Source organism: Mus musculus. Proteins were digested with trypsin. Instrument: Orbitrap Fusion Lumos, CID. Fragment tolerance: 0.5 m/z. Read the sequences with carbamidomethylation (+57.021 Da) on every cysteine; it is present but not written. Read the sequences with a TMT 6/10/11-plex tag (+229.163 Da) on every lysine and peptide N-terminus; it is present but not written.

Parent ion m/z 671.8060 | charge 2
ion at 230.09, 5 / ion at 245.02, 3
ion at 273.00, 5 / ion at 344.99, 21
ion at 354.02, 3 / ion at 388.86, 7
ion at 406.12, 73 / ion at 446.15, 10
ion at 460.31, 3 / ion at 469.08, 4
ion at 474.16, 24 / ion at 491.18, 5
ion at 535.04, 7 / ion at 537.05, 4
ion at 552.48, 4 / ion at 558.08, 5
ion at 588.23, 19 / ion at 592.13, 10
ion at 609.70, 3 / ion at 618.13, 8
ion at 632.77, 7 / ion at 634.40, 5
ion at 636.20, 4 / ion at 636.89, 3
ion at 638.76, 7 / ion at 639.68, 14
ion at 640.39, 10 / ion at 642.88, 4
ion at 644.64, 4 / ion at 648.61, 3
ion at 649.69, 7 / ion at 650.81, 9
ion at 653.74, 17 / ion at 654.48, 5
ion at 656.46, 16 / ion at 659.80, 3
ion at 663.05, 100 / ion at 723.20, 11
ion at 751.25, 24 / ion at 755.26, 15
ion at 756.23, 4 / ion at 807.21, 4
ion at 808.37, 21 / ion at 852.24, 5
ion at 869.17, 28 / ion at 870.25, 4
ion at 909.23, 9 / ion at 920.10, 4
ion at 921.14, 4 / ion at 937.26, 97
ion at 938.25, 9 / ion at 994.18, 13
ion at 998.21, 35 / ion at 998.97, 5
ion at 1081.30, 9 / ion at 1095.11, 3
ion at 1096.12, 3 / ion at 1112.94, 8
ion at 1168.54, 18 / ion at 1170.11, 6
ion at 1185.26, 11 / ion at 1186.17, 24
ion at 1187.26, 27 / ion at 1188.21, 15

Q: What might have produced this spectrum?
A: DENYGEGSSR (99%)

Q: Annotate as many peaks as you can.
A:
245.02 y2-NH3
344.99 b1
406.12 y4
446.15 a2
474.16 b2
535.04 y5
588.23 b3
592.13 y6
663.05 parent-H2O²⁺
723.20 a4
751.25 b4
755.26 y7
756.23 y7 13C
808.37 b5
852.24 y8-NH3
869.17 y8
870.25 y8 13C
937.26 b6
938.25 b6 13C
994.18 b7
998.21 y9
1081.30 b8
1168.54 b9

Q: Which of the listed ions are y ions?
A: y4, y5, y6, y7, y8 and y9.

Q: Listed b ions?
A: b1, b2, b3, b4, b5, b6, b7, b8 and b9.

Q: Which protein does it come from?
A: Aconitate hydratase, mitochondrial (Aco2, Q99KI0), residues 662 to 671.

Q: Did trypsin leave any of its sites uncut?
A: The peptide contains none.